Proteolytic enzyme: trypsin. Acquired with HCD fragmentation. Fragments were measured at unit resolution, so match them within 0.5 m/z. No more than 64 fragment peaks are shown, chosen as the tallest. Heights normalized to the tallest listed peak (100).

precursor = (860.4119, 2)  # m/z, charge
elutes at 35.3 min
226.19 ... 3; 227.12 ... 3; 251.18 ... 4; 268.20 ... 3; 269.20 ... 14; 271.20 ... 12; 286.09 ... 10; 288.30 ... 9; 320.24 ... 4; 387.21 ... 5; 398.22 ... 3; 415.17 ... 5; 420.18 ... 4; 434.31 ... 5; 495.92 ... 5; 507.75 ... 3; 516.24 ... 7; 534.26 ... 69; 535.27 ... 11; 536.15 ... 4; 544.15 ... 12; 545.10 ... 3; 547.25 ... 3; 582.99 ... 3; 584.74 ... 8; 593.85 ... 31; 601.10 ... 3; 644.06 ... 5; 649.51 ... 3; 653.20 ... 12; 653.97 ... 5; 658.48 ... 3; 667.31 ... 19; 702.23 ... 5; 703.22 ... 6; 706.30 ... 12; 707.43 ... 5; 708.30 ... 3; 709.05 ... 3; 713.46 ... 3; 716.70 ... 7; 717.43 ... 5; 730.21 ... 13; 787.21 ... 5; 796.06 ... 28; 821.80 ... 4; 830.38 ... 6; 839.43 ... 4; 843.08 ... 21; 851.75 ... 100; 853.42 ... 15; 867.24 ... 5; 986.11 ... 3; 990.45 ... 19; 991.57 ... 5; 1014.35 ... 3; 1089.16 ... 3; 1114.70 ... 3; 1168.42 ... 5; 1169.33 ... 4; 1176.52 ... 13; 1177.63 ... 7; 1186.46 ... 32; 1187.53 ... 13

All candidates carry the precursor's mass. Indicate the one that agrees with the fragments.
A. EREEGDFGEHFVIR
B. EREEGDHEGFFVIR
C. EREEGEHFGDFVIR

C, sequence EREEGEHFGDFVIR. How many b and y ions match? 15 for A, 18 for B and 26 for C.

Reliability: 99%
What each peak is:
268.20 b2-H2O
269.20 b2-NH3
271.20 y2-NH3
286.09 b2
288.30 y2
398.22 b3-NH3
415.17 b3
534.26 y4
535.27 y4 M+1
544.15 b4
545.10 b4 M+1
593.85 b10(2+)
601.10 b5
653.20 y11(2+)
667.31 b11(2+)
702.23 a6
706.30 y6
707.43 y6 M+1
730.21 b6
796.06 y13(2+)
851.75 precursor-H2O(2+)
853.42 y7
867.24 b7
990.45 y8
991.57 y8 M+1
1014.35 b8
1168.42 b10-H2O
1176.52 y10
1177.63 y10 M+1
1186.46 b10
1187.53 b10 M+1